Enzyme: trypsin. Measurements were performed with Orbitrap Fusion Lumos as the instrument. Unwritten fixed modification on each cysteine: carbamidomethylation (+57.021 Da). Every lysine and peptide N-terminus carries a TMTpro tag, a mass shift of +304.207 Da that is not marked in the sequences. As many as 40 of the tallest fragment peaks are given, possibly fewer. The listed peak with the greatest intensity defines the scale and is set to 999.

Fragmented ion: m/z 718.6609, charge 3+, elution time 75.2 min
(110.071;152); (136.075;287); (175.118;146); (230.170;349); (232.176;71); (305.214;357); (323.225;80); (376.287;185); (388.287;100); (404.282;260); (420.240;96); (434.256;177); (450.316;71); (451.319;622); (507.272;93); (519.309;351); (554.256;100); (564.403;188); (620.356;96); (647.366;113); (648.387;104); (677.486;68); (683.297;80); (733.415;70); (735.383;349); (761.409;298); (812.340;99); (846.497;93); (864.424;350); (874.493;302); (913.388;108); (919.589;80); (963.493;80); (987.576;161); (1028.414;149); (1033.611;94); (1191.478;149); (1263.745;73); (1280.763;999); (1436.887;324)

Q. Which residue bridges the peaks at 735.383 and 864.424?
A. Spacing 129.041 -> glutamate (E), residue mass 129.043.

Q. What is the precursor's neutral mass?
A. 2152.961 Da, which is the difference m/z − 1.00728 multiplied by 3.

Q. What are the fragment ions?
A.
ion	m/z
imm. Y	136.075
y1	175.118
cleaved tag	305.214
b1	420.240
b2	507.272
y4	554.256
b3	620.356
y5	683.297
b4	735.383
y6	812.340
b5	864.424
y7	913.388
b6	963.493
y8	1028.414
y9	1191.478

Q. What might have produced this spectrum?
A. DSIDEVYDTEEYSER, probability 99%
Likely also present: VDQNLLK, charge 2, m/z 719.45; its peaks: y1 451.319, b2 519.309, y2 564.403, b3 647.366, y3 677.486, b4 761.409, b5 874.493, y5 919.589, b6 987.576